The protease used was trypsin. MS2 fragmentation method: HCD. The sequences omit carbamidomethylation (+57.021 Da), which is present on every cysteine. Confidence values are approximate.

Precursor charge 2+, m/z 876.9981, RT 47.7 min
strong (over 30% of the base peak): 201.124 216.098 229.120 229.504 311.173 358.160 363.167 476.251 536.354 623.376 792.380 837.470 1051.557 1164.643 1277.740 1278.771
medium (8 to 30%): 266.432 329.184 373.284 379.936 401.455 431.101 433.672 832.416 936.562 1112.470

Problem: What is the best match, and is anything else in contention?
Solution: ISQFLIDVVDSYIIK
Estimated confidence: 99%

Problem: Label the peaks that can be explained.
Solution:
ion	m/z
y3+	373.284
y4+	536.354
y5+	623.376
y7+	837.470
y9+	1051.557
y10+	1164.643
y11+	1277.740
b2+	201.124
b3+	329.184
b4+	476.251
b3-H2O+	311.173
int SQ	216.098
int ID	229.120
int SQF	363.167

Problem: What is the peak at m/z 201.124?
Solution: The ion b2+ gives the peak at m/z 201.124; it corresponds to the first 2 residues (IS), charge 1+.

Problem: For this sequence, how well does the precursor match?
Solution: Against the calculated m/z of 876.9927, the error is +6.1 ppm.

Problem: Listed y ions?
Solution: y3, y4, y5, y7, y9, y10 and y11.